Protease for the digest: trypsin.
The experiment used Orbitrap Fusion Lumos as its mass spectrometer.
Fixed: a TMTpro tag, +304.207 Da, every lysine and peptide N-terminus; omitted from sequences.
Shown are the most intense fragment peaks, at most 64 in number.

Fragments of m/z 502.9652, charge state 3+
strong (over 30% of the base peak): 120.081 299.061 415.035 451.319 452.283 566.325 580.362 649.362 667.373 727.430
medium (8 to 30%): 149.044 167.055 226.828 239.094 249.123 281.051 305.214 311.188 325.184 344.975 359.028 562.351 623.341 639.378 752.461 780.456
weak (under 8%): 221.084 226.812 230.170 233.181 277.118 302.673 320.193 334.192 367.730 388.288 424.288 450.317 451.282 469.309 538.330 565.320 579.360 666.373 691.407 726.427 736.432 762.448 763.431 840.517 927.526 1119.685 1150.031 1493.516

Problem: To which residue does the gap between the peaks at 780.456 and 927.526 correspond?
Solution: The match is phenylalanine (F): gap 147.070, residue mass 147.068.

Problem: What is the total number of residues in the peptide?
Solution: 7 residues.

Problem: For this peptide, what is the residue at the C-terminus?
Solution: K, lysine.

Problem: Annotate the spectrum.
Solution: 451.319: y1+ +K, 580.362: y2+ +E, 727.430: y3+ +F, 840.517: y4+ +L, 452.283: b1+ +F, 566.325: b2+ +N, 667.373: b3+ +T, 780.456: b4+ +L, 927.526: b5+ +F, 562.351: y2-H2O+, 649.362: b3-H2O+, 762.448: b4-H2O+, 763.431: b4-NH3+, 424.288: a1+, 538.330: a2+, 639.378: a3+, 752.461: a4+, 249.123: int(FE-CO), 277.118: int(FE), 120.081: F immonium, 305.214: whole tag

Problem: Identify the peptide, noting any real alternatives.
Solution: {"FNTLFEK": "very strong, 99%"}

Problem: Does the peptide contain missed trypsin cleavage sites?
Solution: No site was missed.

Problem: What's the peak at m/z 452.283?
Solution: At m/z 452.283: b1+, corresponding to the first residue (F), charge 1+.